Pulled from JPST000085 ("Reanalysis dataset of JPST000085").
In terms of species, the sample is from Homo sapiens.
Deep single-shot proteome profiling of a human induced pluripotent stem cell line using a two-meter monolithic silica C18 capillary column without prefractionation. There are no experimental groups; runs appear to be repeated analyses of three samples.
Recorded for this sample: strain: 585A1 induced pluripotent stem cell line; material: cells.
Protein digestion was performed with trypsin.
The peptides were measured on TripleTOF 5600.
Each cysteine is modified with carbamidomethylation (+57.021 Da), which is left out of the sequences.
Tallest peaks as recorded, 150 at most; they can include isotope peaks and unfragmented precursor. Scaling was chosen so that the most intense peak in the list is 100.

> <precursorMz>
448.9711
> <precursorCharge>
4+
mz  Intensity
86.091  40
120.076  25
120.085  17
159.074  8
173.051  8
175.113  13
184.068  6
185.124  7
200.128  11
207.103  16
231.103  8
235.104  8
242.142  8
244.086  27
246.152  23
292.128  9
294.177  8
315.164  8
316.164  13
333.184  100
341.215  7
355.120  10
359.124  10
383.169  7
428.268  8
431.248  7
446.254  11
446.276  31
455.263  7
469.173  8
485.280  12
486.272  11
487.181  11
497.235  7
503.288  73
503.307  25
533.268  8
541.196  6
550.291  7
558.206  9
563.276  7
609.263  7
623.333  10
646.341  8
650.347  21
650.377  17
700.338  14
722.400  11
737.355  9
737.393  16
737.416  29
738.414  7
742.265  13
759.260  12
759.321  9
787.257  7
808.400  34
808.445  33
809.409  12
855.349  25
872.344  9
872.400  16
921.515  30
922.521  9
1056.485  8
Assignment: GDADQASNILASFGLSAR
Reliability: 0.99
PTMs: none
Elemental formula: C75H121N23O28
Share of listed intensity explained: 47%
Bonds covered: 10 of 17
From protein: Matrin-3 (MATR3, P43243)
Matched peaks: 246.152 y(2), 292.128 int. SFG, 315.164 int. SNI, 316.164 y(3)-NH3, 333.184 y(3), 341.215 int. NIL, 359.124 b(4), 428.268 y(4)-H2O, 446.276 y(4), 469.173 b(5)-H2O, 485.280 y(5)-H2O, 486.272 y(5)-NH3, 487.181 b(5), 503.288 y(5), 541.196 b(6)-NH3, 558.206 b(6), 737.393 y(7), 742.265 b(8)-NH3, 808.445 y(8), 855.349 b(9)-NH3, 921.515 y(9), 922.521 y(9)+i, 1056.485 b(11)